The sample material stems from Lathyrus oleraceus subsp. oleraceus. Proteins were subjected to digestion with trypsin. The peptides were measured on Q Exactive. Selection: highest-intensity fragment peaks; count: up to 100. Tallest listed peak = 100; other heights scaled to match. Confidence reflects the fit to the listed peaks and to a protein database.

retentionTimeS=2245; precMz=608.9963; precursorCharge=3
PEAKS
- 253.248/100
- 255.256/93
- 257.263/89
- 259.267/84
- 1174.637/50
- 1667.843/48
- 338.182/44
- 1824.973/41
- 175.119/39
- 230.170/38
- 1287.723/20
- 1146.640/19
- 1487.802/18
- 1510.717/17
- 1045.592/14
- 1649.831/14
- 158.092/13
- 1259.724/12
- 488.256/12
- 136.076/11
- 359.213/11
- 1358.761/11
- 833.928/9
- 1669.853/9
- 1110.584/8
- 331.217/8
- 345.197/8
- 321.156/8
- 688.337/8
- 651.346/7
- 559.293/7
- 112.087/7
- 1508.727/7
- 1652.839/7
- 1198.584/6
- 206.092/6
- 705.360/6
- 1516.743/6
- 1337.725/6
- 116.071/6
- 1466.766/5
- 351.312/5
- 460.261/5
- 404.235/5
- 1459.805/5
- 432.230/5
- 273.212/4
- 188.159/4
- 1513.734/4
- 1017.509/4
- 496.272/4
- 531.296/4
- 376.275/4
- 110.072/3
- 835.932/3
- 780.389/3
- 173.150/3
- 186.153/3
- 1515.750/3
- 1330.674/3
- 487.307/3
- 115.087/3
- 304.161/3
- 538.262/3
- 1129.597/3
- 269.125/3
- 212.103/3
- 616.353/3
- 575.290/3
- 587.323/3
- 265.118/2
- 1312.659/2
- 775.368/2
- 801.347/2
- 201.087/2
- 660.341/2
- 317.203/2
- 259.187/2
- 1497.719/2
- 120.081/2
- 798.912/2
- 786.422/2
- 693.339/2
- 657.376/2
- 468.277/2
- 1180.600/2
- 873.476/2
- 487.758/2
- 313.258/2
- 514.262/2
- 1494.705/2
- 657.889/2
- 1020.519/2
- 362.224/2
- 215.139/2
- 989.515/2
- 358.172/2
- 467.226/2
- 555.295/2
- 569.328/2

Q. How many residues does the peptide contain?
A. Residue count: 11.

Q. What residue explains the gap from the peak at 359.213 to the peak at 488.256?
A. A gap of 129.043 fits glutamate (E), residue mass 129.043.

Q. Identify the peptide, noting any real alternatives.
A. [TMT6plex]-EEAEK[TMT6plex]EIAEYR - 0.99

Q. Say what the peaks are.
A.
112.09: imm. R-NH3
136.08: imm. Y
158.09: y1-NH3
175.12: y1
230.17: tag ion
321.16: y2-NH3
331.22: a1
338.18: y2
359.21: b1
460.26: a2
467.23: y3
488.26: b2
531.30: a3
538.26: y4
559.29: b3
569.33: y7^2
616.35: internal-EK[TMT6plex]E
651.35: y5
660.34: a4
688.34: b4
780.39: y6
1045.59: b5
1146.64: a6
1174.64: b6
1259.72: a7
1287.72: b7
1337.73: y9
1358.76: b8
1459.81: a9
1466.77: y10
1487.80: b9
1824.97: prec

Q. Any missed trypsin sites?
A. Cleavage was missed after K5, for a total of 1.